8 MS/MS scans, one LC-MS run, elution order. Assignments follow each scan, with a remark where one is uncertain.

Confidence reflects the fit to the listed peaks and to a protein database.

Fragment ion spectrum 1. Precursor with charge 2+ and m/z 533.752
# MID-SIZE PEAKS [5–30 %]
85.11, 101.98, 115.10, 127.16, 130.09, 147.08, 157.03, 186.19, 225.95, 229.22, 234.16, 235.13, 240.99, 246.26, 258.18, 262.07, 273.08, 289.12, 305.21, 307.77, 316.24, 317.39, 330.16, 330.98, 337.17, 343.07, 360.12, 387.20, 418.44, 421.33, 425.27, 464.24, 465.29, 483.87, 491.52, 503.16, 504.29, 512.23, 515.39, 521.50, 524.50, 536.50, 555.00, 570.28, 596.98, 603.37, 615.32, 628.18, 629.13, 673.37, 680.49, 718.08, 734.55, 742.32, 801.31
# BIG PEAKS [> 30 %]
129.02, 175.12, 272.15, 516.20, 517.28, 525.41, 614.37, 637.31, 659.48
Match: RTESEMSAR, confident
Modifications: none; Matched intensity: 17%; Protein match: Ankyrin repeat and LEM domain-containing protein 2 (ANKLE2, Q86XL3)
Fragment annotation: 129.02 a1 | 157.03 y1-H2O | 175.12 y1 | 240.99 b2-NH3 | 246.26 y2 | 258.18 b2 | 387.20 b3 | 464.24 y4 | 603.37 b5 | 680.49 y6

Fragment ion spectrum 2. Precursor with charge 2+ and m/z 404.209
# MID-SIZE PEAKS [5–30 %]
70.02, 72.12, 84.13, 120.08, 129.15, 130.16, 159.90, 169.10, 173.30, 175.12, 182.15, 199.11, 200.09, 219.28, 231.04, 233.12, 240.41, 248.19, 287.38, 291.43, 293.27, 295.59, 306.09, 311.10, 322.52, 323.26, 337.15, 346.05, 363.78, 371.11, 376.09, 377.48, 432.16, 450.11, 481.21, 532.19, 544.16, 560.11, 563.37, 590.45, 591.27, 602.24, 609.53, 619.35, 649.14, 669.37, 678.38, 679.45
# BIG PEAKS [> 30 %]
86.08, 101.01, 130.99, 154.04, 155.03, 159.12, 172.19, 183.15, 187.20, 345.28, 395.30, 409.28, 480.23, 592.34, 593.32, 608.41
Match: QAQASFR, confident
Modifications: none; Matched intensity: 39%; Protein match: Vacuolar ATPase assembly protein VMA22 (VMA22, Q96NT0)
Fragment annotation: 101.01 a1 | 120.08 imm F | 172.19 a2 | 175.12 y1 | 182.15 b2-H2O | 183.15 b2-NH3 | 200.09 b2 | 311.10 b3-NH3 | 395.30 prec-H2O++ | 409.28 y3 | 480.23 y4 | 481.21 y4 iso1 | 608.41 y5 | 609.53 y5 iso1 | 679.45 y6

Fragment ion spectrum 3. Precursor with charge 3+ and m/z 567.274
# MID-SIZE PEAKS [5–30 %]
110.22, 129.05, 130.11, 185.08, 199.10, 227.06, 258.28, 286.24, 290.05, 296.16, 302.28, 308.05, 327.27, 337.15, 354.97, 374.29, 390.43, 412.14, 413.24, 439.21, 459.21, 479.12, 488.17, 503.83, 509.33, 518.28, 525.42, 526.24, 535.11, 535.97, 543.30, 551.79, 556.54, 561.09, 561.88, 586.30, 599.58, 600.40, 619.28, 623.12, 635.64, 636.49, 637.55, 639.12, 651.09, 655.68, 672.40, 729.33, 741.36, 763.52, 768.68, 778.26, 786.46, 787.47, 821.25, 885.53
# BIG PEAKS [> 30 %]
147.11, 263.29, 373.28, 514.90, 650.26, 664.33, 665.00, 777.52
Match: RRPDQMEDGLEPEK, confident
Modifications: none; Matched intensity: 48%; Protein match: Kinesin-like protein KIFC1 (KIFC1, Q9BW19)
Fragment annotation: 147.11 y1 | 258.28 y2-H2O | 263.29 b4++ | 296.16 b2-NH3 | 327.27 b5++ | 373.28 y3 | 374.29 y3 iso1 | 514.90 b8++ | 525.42 b4 | 543.30 b9++ | 664.33 b11++ | 672.40 y6 | 763.52 y13-H2O++ | 777.52 b13++ | 787.47 y7

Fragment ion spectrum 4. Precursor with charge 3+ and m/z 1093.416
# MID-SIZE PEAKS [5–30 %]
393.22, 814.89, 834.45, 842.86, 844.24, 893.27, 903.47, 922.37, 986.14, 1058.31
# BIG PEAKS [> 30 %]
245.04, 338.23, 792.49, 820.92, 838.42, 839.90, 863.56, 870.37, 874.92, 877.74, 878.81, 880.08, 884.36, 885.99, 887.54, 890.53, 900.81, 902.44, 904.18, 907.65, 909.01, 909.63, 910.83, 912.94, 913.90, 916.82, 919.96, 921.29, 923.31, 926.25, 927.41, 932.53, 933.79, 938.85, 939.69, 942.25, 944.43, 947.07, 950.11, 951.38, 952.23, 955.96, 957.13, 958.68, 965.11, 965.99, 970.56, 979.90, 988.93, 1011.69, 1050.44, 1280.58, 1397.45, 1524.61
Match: NQEMEEGGEEEHGEGEEEEGDREEEEEK, possible
Fragment annotation: 792.49 y6 | 834.45 y22-NH3+++ or y22-H2O+++ | 926.25 y24+++

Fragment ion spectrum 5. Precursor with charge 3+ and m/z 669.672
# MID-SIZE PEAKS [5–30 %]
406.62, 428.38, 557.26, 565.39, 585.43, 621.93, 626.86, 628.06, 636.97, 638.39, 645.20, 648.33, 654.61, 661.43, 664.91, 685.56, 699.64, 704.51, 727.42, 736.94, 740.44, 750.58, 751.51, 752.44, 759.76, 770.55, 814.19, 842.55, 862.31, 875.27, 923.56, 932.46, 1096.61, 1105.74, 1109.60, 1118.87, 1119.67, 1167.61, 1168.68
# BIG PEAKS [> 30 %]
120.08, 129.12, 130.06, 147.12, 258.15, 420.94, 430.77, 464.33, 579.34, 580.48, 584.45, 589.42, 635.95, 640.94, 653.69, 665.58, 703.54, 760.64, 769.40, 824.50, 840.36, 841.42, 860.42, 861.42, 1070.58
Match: APGVQGQMAPPLPDSEREK, probable
Modifications: none; Matched intensity: 37%; Protein match: Solute carrier family 38 member 10 (SLC38A10, Q9HBR0)
Fragment annotation: 129.12 y1-H2O | 147.12 y1 | 420.94 b9++ | 430.77 y7++ | 565.39 b12-H2O++ | 584.45 y10++ | 638.39 b7 | 648.33 y5 | 685.56 y12++ | 740.44 y13-H2O++ | 752.44 b8-NH3 | 769.40 b8 | 770.55 b8 iso1 | 840.36 b9 | 841.42 b9 iso1 | 860.42 y7 | 861.42 y7 iso1 | 1070.58 y9 | 1167.61 y10

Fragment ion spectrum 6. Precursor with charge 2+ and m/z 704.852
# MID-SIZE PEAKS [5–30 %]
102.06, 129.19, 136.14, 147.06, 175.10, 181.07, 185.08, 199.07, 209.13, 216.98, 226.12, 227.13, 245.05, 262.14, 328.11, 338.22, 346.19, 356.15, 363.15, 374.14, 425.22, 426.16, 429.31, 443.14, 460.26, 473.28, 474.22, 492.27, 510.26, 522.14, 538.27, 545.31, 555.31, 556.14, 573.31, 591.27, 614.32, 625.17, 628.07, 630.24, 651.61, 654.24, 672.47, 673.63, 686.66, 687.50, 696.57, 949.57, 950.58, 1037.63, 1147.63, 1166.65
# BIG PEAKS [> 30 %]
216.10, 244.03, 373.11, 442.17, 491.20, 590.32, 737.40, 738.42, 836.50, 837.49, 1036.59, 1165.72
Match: NEESLVFVQTDK, probable
Modifications: none; Matched intensity: 73%
Fragment annotation: 129.19 y1-H2O | 147.06 y1 | 216.10 a2 | 226.12 b2-H2O | 244.03 b2 | 262.14 y2 | 346.19 y3-NH3 | 356.15 b3-NH3 | 363.15 y3 | 373.11 b3 | 374.14 b3 iso1 | 442.17 b4-H2O | 460.26 b4 | 473.28 y4-H2O | 474.22 y4-NH3 | 491.20 y4 | 492.27 y4 iso1 | 545.31 a5 | 555.31 b5-H2O | 573.31 b5 | 590.32 y5 | 654.24 b6-H2O | 672.47 b6 | 737.40 y6 | 738.42 y6 iso1 | 836.50 y7 | 837.49 y7 iso1 | 949.57 y8 | 950.58 y8 iso1 | 1036.59 y9 | 1037.63 y9 iso1 | 1165.72 y10 | 1166.65 y10 iso1

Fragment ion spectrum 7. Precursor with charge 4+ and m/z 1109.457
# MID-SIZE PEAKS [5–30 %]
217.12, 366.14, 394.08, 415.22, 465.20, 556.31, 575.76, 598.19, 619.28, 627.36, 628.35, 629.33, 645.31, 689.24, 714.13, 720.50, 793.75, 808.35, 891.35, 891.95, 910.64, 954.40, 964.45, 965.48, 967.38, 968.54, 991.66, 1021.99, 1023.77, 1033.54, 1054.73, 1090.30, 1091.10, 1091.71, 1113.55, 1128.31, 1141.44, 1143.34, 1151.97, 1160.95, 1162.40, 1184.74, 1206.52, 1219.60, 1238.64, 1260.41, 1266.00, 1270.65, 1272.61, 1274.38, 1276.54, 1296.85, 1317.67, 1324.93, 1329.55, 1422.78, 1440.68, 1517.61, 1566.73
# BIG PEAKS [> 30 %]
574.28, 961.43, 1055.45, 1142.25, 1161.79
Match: LDHVNIVHYNGC[+57.0215]WDGFDYDPETSDDSLESSDYDPENSK, probable
Modifications: carbamidomethylation on C12; Matched intensity: 35%; Protein match: Interferon-induced, double-stranded RNA-activated protein kinase (EIF2AK2, P19525)
Fragment annotation: 217.12 y2-NH3 | 366.14 b3 | 465.20 b4 | 556.31 y5-H2O | 574.28 y5 | 689.24 y6 | 964.45 b16++ | 967.38 y8 | 1021.99 b17++ | 1091.71 b9 | 1141.44 y10 | 1151.97 b19-H2O++ | 1160.95 b19++ | 1270.65 y11 | 1274.38 b21++ | 1324.93 b22++ | 1422.78 b12 | 1517.61 b26-H2O++

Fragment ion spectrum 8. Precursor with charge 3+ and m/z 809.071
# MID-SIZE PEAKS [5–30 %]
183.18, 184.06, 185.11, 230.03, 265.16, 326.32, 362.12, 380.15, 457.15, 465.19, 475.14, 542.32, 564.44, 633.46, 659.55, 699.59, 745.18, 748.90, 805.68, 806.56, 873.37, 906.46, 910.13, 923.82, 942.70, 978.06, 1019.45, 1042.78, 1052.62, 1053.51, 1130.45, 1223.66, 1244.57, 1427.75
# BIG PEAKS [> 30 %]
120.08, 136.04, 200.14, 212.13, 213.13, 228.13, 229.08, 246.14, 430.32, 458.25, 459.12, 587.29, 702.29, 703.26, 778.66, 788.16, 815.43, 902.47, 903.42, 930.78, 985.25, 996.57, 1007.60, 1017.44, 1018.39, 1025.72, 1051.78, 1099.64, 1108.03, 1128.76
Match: NLNDPDFNPVQEMIHLPIYR, probable
Modifications: none; Matched intensity: 19%; Protein match: E3 ubiquitin-protein ligase MARCHF6 (MARCHF6, O60337)
Fragment annotation: 120.08 imm F | 136.04 imm Y | 200.14 a2 | 228.13 b2 | 457.15 b4 | 748.90 y12++ or b13-H2O++ | 805.68 y13++ or b14-H2O++ | 985.25 y16++ | 1042.78 y17++ or y8 | 1099.64 y18++

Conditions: Taxon: Homo sapiens. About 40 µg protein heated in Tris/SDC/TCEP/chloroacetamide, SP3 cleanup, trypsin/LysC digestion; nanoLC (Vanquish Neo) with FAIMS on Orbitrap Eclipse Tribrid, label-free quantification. Proteins were digested with trypsin. Precursors were fragmented using HCD; instrument: Orbitrap Eclipse. Fragments were measured at unit resolution, so match them within 0.5 m/z.